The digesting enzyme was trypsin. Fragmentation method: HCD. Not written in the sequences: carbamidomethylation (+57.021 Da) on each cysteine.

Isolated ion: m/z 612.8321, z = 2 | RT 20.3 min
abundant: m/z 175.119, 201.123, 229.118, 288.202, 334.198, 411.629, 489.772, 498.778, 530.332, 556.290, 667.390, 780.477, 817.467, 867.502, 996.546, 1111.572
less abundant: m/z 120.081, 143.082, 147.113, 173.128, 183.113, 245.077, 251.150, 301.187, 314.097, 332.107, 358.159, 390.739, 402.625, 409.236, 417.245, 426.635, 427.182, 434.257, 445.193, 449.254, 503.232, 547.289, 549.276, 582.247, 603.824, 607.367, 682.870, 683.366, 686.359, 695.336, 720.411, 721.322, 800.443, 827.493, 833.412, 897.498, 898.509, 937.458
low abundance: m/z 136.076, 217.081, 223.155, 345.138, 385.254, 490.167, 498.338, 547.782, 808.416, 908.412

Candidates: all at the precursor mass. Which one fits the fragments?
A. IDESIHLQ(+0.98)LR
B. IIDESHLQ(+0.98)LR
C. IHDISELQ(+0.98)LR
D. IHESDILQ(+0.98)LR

Answer: A

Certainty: 99%
Fragment assignments: y1 at 175.12, a2 at 201.12, int ES at 217.08, int IH-CO at 223.16, b2 at 229.12, int DE at 245.08, int IH at 251.15, y2 at 288.20, int DES-H2O at 314.10, int DES at 332.11, y5++ at 334.20, b3 at 358.16, y6++ at 390.74, y3 at 417.25, b4-H2O at 427.18, y7++ at 434.26, b4 at 445.19, y8-H2O++ at 489.77, y8++ at 498.78, y4 at 530.33, y9-H2O++ at 547.29, y9-NH3++ at 547.78, y9++ at 556.29, parent-H2O++ at 603.82, y5 at 667.39, b6 at 695.34, y6 at 780.48, b7 at 808.42, y7 at 867.50, b8 at 937.46, y8 at 996.55, y9 at 1111.57